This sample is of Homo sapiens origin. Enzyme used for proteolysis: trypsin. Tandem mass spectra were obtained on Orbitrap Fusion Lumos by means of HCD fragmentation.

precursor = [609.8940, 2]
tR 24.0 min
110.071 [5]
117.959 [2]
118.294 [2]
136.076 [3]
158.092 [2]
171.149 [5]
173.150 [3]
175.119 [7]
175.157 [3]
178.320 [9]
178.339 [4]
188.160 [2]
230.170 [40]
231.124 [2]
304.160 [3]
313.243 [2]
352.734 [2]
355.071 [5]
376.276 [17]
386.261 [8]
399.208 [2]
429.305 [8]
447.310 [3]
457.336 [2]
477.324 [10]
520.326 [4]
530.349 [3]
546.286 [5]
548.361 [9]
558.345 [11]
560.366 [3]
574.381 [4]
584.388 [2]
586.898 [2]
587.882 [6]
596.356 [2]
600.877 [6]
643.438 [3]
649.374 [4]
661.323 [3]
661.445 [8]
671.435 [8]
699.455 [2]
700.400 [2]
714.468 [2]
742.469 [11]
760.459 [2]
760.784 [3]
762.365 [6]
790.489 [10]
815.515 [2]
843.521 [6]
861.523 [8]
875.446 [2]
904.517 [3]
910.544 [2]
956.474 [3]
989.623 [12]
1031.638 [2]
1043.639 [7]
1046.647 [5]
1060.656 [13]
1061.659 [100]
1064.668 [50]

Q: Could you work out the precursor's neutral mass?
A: The calculation (m/z − 1.00728) × 2 returns 1217.773 Da.

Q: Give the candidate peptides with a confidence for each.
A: AK(tmt)ELATK(tmt)
Reliability: 99%
Lower-ranked matches: -

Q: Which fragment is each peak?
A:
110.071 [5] [unknown]
117.959 [2] [unknown]
118.294 [2] [unknown]
136.076 [3] [unknown]
158.092 [2] [unknown]
171.149 [5] [unknown]
173.150 [3] [unknown]
175.119 [7] [unknown]
175.157 [3] [unknown]
178.320 [9] [unknown]
178.339 [4] [unknown]
188.160 [2] [unknown]
230.170 [40] [whole tag]
231.124 [2] [unknown]
304.160 [3] [unknown]
313.243 [2] [unknown]
352.734 [2] [unknown]
355.071 [5] [unknown]
376.276 [17] [y1]
386.261 [8] [unknown]
399.208 [2] [unknown]
429.305 [8] [b2]
447.310 [3] [unknown]
457.336 [2] [unknown]
477.324 [10] [y2]
520.326 [4] [unknown]
530.349 [3] [a3]
546.286 [5] [unknown]
548.361 [9] [y3]
558.345 [11] [b3]
560.366 [3] [unknown]
574.381 [4] [y6 2+]
584.388 [2] [unknown]
586.898 [2] [unknown]
587.882 [6] [unknown]
596.356 [2] [unknown]
600.877 [6] [unknown]
643.438 [3] [y4-H2O]
649.374 [4] [unknown]
661.323 [3] [unknown]
661.445 [8] [y4]
671.435 [8] [b4]
699.455 [2] [unknown]
700.400 [2] [unknown]
714.468 [2] [a5]
742.469 [11] [b5]
760.459 [2] [unknown]
760.784 [3] [unknown]
762.365 [6] [unknown]
790.489 [10] [y5]
815.515 [2] [a6]
843.521 [6] [b6]
861.523 [8] [unknown]
875.446 [2] [unknown]
904.517 [3] [unknown]
910.544 [2] [unknown]
956.474 [3] [unknown]
989.623 [12] [unknown]
1031.638 [2] [unknown]
1043.639 [7] [unknown]
1046.647 [5] [unknown]
1060.656 [13] [unknown]
1061.659 [100] [unknown]
1064.668 [50] [unknown]

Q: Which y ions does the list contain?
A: y1, y2, y3, y4, y5 and y6.

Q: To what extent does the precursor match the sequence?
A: Theoretical m/z 609.8947; mass error -1.2 ppm.